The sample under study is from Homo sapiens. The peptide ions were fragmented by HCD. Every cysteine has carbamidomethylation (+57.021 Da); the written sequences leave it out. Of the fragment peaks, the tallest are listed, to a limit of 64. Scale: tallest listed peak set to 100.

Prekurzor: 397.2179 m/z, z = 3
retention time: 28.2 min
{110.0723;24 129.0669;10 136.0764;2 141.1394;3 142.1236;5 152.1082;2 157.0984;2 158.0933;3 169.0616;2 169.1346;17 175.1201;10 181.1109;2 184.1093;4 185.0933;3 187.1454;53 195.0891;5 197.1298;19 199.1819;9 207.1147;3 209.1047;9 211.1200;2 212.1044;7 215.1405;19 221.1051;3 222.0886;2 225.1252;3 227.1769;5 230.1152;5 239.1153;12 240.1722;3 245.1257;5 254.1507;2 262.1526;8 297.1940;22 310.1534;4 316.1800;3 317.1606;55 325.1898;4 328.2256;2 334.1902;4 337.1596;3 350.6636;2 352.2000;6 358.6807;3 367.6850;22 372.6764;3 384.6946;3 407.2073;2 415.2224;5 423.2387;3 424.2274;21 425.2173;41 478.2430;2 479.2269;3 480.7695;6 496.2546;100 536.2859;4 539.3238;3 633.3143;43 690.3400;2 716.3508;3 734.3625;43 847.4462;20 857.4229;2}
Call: GATILTHAYSR
Conf.: firm, 99%
Not ruled out: none
Modified residues: none
Elemental formula: C52H84N16O16
Calculated mass: 1188.6251 Da
Precursor mass error: +5.7 ppm
Cleavages seen: 9 of 10
Source protein: Translation initiation factor eIF2B subunit alpha (EIF2B1, Q14232)
Organism: Homo sapiens
Precursor neutral mass: 1188.632 Da
Fragment matches: y4+ 496.2546; y5++ 317.1606; int TI-CO 187.1454; y5+ 633.3143; y6+ 734.3625; y3+ 425.2173; H immonium 110.0723; y6++ 367.6850; y7++ 424.2274; y7+ 847.4462; int TI 215.1405; int TI-H2O 197.1298; int TH 239.1153; y1+ 175.1201; b2+ 129.0669; int IL-CO 199.1819; int HA 209.1047; y2+ 262.1526; b3-H2O+ 212.1044; int LTH 352.2000; y8++ 480.7695; y7-H2O++ 415.2224; b3+ 230.1152; y2-NH3+ 245.1257; int IL 227.1769; int THA 310.1534; int LTH-H2O 334.1902; b4-H2O+ 325.1898; int LTHA 423.2387; y4-NH3+ 479.2269; y1-NH3+ 158.0933; y6-H2O++ 358.6807; b6-H2O+ 539.3238; y6-H2O+ 716.3508; int TH-H2O 221.1051; int HA-CO 181.1109; y4-H2O+ 478.2430; int TH-CO 211.1200; y3-H2O+ 407.2073; int TIL 328.2256; Y immonium 136.0764